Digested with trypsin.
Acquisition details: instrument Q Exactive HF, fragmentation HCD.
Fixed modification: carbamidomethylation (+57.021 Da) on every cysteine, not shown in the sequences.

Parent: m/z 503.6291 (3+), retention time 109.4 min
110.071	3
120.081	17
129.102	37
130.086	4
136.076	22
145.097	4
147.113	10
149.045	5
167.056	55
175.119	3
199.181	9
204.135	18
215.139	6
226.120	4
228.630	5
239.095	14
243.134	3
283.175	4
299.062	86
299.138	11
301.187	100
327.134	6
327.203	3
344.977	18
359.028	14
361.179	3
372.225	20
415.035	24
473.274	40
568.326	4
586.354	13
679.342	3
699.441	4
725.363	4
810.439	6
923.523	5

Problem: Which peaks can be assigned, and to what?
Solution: 147.113 = y1 | 204.135 = y2 | 301.187 = y3 | 372.225 = y4 | 473.274 = y5 | 586.354 = y6 | 699.441 = y7 | 810.439 = b6 | 923.523 = b7 | 129.102 = y1-H2O | 130.086 = y1-NH3 | 283.175 = y3-H2O | 215.139 = internal IT | 226.120 = internal APG | 243.134 = internal IE | 299.138 = internal YY-CO | 327.134 = internal YY | 136.076 = imm(Y)

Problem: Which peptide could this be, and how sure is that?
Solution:
  IKYYIELITAPGK [99%]